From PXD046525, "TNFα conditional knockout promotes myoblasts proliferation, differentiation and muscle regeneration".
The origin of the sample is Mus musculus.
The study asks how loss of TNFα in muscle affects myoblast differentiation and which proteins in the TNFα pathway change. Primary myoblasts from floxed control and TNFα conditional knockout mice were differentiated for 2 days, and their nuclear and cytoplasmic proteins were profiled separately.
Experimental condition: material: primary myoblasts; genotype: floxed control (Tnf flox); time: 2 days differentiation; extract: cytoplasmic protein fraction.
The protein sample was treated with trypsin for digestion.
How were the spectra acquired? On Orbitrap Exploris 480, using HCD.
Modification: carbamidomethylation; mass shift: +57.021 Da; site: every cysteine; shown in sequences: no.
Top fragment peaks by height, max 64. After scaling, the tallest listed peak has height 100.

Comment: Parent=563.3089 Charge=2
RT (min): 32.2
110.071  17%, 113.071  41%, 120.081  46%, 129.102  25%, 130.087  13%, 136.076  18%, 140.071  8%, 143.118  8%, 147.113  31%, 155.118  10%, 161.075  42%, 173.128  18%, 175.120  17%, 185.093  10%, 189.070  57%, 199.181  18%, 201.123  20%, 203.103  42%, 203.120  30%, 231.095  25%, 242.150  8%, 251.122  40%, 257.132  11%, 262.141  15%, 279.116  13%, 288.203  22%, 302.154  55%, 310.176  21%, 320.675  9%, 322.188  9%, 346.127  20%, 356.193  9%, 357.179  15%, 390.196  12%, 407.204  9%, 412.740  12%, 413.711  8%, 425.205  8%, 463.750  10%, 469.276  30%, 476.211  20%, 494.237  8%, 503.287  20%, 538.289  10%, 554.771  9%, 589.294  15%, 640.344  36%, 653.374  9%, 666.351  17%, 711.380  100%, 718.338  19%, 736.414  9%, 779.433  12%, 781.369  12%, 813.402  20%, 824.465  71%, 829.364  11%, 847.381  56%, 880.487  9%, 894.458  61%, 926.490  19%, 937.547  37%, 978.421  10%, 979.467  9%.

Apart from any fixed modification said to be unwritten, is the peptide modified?
No reportable modification.

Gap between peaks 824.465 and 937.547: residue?
The difference is 113.082, which corresponds to leucine or isoleucine (L/I), residue mass 113.084.

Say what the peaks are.
y(1) +K = 147.113 | y(2) +D = 262.141 | y(3) +Q = 390.196 | y(4) +L = 503.287 | y(5) +H = 640.344 | y(5)(2+) = 320.675 | y(6) +A = 711.380 | y(6)(2+) = 356.193 | y(7) +I = 824.465 | y(7)(2+) = 412.740 | y(8) +L = 937.547 | y(8)(2+) = 469.276 | b(2) +GM = 189.070 | b(3) +L = 302.154 | b(7) = 736.414 | y(1)-18 = 129.102 | y(1)-17 = 130.087 | a(2) = 161.075 | internal LQ = 242.150 | internal IAH = 322.188 | internal LQD = 357.179 | internal HLQD = 494.237 | immonium H = 110.071

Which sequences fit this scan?
GMLIAHLQDK (0.99)